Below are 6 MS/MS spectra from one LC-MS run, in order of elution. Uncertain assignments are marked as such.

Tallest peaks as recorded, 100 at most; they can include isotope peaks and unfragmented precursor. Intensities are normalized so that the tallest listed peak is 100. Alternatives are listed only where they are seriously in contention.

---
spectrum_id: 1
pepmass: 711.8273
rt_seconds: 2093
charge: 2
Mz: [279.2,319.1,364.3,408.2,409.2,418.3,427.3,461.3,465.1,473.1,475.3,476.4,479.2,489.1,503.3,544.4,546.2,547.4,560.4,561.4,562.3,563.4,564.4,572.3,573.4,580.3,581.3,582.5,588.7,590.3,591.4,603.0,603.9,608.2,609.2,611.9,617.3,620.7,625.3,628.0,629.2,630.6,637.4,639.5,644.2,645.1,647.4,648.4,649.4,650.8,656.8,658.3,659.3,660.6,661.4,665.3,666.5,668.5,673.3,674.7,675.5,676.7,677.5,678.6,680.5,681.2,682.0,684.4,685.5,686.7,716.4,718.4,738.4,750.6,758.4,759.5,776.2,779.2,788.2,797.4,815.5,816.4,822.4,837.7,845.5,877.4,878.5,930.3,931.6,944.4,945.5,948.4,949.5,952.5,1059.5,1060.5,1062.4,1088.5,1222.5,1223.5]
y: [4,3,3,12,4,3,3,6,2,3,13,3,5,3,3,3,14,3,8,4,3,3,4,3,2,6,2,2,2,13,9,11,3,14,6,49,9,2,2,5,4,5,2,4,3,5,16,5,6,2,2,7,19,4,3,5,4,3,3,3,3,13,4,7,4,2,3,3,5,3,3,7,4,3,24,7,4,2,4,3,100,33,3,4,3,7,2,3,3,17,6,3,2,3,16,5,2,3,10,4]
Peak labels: 475.3 is y3 +NE[Carbamidomethyl]R; 546.2 is y4 +A; 647.4 is y5 +T; 718.4 is y6 +A; 815.5 is y7 +P; 408.2 is y7(2+); 944.4 is y8 +E; 1059.5 is y9 +D; 1222.5 is y10 +Y; 611.9 is y10(2+); 364.3 is b3 +SIY; 479.2 is b4 +D; 608.2 is b5 +E; 776.2 is b7 +PA; 877.4 is b8 +T; 948.4 is b9 +A; 1062.4 is b10 +N; 797.4 is y7-18; 603.0 is y10-18(2+); 659.3 is y11-18(2+); 461.3 is b4-18; 590.3 is b5-18; 758.4 is b7-18; 580.3 is a5; 476.4 is y3+i; 547.4 is y4+i; 609.2 is b5+i; 648.4 is y5+i; 759.5 is b7-18+i; 816.4 is y7+i; 878.5 is b8+i; 945.5 is y8+i; 949.5 is b9+i; 1060.5 is y9+i; 1223.5 is y10+i
Proposed peptide: SIYDEPATANE[Carbamidomethyl]R - 75% or something unlisted - 25%
Neutral mass: 1421.640 Da

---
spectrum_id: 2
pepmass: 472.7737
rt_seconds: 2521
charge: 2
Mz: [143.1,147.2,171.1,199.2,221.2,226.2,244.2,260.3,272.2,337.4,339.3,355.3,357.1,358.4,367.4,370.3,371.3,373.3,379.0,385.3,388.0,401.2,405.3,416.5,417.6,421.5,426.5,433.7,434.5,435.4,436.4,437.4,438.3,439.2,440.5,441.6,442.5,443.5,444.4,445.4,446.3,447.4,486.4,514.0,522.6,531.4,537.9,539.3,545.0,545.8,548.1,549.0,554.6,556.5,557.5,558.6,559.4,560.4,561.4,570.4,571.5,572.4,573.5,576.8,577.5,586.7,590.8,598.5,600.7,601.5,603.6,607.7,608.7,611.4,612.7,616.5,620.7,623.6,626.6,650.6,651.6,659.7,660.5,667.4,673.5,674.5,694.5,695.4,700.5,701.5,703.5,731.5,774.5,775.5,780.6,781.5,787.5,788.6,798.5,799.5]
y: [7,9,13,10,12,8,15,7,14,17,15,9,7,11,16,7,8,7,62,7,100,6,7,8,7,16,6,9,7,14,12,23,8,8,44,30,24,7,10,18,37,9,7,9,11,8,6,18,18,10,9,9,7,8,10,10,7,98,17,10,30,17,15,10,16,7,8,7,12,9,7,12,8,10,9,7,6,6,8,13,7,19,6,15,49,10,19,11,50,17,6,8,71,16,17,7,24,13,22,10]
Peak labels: 147.2 is y1 +K; 260.3 is y2 +I; 560.4 is y4 +D[Carbamidomethyl]Q; 673.5 is y5 +L; 337.4 is y5(2+); 774.5 is y6 +T; 388.0 is y6(2+); 444.4 is y7(2+) +L; 171.1 is b2 +GL; 272.2 is b3 +T; 385.3 is b4 +L; 798.5 is b7 +D[Carbamidomethyl]QI; 370.3 is y3-18; 371.3 is y3-17; 379.0 is y6-18(2+); 367.4 is b4-18; 539.3 is b5-18; 667.4 is b6-18; 244.2 is a3; 561.4 is y4+i; 674.5 is y5+i; 775.5 is y6+i; 799.5 is b7+i
Proposed peptide: GLTLD[Carbamidomethyl]QIK - 75% or something unlisted - 25%
Neutral mass: 943.533 Da

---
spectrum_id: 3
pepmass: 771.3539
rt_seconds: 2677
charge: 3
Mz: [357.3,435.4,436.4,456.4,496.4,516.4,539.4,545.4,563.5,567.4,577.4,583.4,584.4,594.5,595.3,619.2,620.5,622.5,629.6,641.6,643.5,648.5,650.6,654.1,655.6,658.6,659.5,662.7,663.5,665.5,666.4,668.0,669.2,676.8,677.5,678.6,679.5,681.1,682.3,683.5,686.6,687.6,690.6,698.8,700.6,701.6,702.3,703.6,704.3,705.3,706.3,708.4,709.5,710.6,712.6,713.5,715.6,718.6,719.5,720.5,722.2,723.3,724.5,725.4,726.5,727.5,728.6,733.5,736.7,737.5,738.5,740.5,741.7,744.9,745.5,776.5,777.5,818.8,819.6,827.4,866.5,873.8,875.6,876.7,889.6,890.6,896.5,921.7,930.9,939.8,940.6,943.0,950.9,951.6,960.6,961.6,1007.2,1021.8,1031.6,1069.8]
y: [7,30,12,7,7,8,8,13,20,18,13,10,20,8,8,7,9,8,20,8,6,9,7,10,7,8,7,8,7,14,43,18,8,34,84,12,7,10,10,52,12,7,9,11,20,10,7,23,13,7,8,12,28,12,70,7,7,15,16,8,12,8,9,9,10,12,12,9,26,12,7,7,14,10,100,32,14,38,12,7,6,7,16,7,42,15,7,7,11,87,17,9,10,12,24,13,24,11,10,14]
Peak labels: 435.4 is y3 +PYR; 563.5 is y4 +Q; 677.5 is y5 +N; 776.5 is y6 +V; 889.6 is y7 +I; 960.6 is y8 +A; 1031.6 is y9 +A; 516.4 is y9(2+); 709.5 is y12(2+) +EEQ; 577.4 is b9(2+); 641.6 is b10(2+) +Q; 676.8 is b11(2+) +A; 712.6 is b12(2+) +A; 818.8 is b14(2+) +IV; 875.6 is b15(2+) +N; 939.8 is b16(2+) +Q; 1069.8 is b18(2+) +PY; 545.4 is y4-18; 866.5 is b15-18(2+); 436.4 is y3+i; 678.6 is y5+i; 777.5 is y6+i; 890.6 is y7+i; 961.6 is y8+i
Proposed peptide: DHQQDVD[Carbamidomethyl]EEQAAIVNQPYR - 20% or [Carbamidomethyl]-DHQQDVDEEQAAIVNQPYR - 15% or DHQQDVDE[Carbamidomethyl]EQAAIVNQPYR - 10% or DHQQDVDEE[Carbamidomethyl]QAAIVNQPYR - 10% or something unlisted - 45%
The doubt is over which residue is modified.
Neutral mass: 2311.040 Da

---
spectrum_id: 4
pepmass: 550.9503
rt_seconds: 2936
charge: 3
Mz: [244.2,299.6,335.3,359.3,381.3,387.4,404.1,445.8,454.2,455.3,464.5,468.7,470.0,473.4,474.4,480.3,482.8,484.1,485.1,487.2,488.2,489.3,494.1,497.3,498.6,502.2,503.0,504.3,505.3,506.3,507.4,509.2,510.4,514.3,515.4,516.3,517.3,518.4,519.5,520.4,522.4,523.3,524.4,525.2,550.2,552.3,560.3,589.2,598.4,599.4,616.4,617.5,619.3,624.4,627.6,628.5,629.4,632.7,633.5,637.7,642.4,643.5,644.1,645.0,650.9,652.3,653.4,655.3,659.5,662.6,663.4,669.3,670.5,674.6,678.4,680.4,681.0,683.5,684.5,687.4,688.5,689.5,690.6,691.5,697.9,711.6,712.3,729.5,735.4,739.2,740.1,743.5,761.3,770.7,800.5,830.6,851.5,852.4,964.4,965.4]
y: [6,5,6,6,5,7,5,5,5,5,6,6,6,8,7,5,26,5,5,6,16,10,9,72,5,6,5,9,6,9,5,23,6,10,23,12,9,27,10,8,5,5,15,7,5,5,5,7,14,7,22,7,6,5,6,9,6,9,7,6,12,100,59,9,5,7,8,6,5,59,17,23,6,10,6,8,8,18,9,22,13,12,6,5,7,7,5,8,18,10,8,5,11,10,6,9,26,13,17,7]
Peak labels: 488.2 is y4; 616.4 is y5 +Q; 687.4 is y6 +A; 800.5 is y7 +I; 851.5 is b6; 964.4 is b7 +I; 518.4 is b8(2+) +A; 739.2 is b12(2+); 598.4 is y5-18; 632.7 is b10(2+) or y10(2+); 617.5 is y5+i; 852.4 is b6+i; 965.4 is b7+i
Proposed peptide: KEEED[Carbamidomethyl]YIAQTLVR - 25% or KEE[Carbamidomethyl]EDYIAQTLVR - 25% or KE[Carbamidomethyl]EEDYIAQTLVR - 10% or KEEE[Carbamidomethyl]DYIAQTLVR - 10% or something unlisted - 30%
The doubt is over which residue is modified.
Neutral mass: 1649.829 Da

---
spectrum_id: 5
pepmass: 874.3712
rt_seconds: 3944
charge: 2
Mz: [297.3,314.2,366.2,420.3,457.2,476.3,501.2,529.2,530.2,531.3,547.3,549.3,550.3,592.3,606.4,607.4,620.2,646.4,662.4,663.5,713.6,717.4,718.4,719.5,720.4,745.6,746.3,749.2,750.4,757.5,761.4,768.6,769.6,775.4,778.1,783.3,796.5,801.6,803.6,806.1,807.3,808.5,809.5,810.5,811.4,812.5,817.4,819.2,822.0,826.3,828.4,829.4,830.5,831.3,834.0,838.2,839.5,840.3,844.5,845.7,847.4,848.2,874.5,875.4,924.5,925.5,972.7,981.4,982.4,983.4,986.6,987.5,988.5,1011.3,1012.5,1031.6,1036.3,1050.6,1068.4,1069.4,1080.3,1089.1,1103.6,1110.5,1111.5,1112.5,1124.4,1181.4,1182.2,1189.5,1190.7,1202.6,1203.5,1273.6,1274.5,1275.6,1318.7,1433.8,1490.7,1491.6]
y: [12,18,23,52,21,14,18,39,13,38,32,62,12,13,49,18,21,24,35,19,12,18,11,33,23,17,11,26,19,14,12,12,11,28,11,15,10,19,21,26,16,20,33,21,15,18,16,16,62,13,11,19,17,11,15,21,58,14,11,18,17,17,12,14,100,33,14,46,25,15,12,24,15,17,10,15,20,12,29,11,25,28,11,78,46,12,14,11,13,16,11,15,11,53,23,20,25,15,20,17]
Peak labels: 420.3 is y3 +C[Carbamidomethyl]LK; 549.3 is y4 +E; 662.4 is y5 +I; 809.5 is y6 +F; 924.5 is y7 +D; 1110.5 is y8 +E[Carbamidomethyl]; 1273.6 is y9 +Y; 717.4 is y10(2+) +C[Carbamidomethyl]; 1490.7 is y11 +G; 531.3 is y4-18; 457.2 is b4-18; 620.2 is b5-18; 1068.4 is b8-18; 1181.4 is b9-18; 550.3 is y4+i; 663.5 is y5+i; 810.5 is y6+i; 925.5 is y7+i; 1111.5 is y8+i; 1274.5 is y9+i; 1491.6 is y11+i
Proposed peptide: EQGC[Carbamidomethyl]YE[Carbamidomethyl]DFIEC[Carbamidomethyl]LK - 45% or EQGC[Carbamidomethyl]YED[Carbamidomethyl]FIEC[Carbamidomethyl]LK - 30% or something unlisted - 25%
The doubt is over which residue is modified.
Neutral mass: 1746.728 Da

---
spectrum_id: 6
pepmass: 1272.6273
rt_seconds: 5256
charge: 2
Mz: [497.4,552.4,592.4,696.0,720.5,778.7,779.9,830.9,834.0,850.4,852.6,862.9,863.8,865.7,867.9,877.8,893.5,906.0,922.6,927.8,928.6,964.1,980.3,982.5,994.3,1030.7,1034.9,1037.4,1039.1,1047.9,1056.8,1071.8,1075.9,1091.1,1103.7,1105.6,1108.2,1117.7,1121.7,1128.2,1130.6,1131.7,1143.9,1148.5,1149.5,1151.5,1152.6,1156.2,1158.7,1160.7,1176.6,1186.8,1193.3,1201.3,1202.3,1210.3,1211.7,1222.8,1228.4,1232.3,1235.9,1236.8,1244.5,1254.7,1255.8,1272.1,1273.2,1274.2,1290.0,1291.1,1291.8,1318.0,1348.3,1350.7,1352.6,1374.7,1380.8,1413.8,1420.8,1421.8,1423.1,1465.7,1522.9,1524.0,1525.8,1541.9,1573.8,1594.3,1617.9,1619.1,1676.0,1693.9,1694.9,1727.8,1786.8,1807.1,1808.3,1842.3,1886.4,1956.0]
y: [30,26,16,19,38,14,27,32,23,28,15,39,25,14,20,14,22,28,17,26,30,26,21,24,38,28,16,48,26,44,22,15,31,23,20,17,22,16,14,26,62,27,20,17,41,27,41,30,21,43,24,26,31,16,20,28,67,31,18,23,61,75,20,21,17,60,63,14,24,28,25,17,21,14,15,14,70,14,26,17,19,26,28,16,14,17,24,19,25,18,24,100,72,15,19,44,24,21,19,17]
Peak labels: 830.9 is y8; 927.8 is y9 +P; 1121.7 is y10 +H[Carbamidomethyl]; 1235.9 is y11 +N; 1350.7 is y12 +D; 1522.9 is y14 +TA; 1693.9 is y16 +GN; 1807.1 is y17 +L; 1617.9 is b14; 1103.7 is y10-18; 1676.0 is y16-18; 720.5 is b6-18; 1105.6 is b10-18; 1291.8 is b12-18; 1524.0 is y14+i; 1694.9 is y16+i
Proposed peptide: ELYGQFLGNTADNH[Carbamidomethyl]PAVNLFGPL - 75% or something unlisted - 25%
Neutral mass: 2543.240 Da

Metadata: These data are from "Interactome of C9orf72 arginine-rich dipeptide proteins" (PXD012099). The sample derives from Drosophila melanogaster. The sample: material: brain (adult neurons); genotype: elavGS-driven polyPR (90-100 repeats) with GSTAP tag; treatment: bait: polyPR; extract: tandem affinity purification (GSTAP). Enzymatic digestion was performed using trypsin. Measured on LTQ Orbitrap Velos (CID). Fragments were measured at unit resolution, so match them within 0.5 m/z.